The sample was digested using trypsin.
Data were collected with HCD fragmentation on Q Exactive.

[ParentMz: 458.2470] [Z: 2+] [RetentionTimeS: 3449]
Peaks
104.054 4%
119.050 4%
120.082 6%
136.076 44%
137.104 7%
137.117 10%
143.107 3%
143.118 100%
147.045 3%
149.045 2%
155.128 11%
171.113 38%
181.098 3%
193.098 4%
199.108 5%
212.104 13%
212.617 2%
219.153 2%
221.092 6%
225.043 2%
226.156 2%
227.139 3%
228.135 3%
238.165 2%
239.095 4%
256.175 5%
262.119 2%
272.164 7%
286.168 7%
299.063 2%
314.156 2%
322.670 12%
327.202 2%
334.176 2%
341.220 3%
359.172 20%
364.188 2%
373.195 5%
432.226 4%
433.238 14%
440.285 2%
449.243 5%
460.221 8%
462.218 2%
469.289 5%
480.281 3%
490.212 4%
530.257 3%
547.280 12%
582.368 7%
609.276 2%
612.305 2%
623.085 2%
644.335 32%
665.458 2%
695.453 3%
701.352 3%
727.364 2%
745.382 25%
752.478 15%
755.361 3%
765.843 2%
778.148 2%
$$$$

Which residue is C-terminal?
Lysine, K.

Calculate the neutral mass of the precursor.
The value is 914.479 Da, the product of (m/z − 1.00728) and 2.

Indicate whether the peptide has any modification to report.
Yes, the peptide bears a heavy SILAC label on K8.

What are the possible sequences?
GITPNFMK(+8.01), near certain, 99%

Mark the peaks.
{"104.054": "imm. M", "120.082": "imm. F", "137.117": "y1-H2O", "143.118": "a2", "155.128": "y1", "171.113": "b2", "181.098": "internal TP-H2O", "199.108": "internal TP", "212.104": "internal PN", "262.119": "internal NF", "272.164": "b3", "286.168": "y2", "314.156": "y5-NH3(2+)", "322.670": "y5(2+)", "359.172": "internal PNF", "364.188": "y6-H2O(2+)", "373.195": "y6(2+)", "433.238": "y3", "449.243": "precursor-H2O(2+)", "460.221": "internal TPNF", "490.212": "internal PNFM", "530.257": "y4-NH3", "547.280": "y4", "644.335": "y5", "727.364": "y6-H2O", "745.382": "y6"}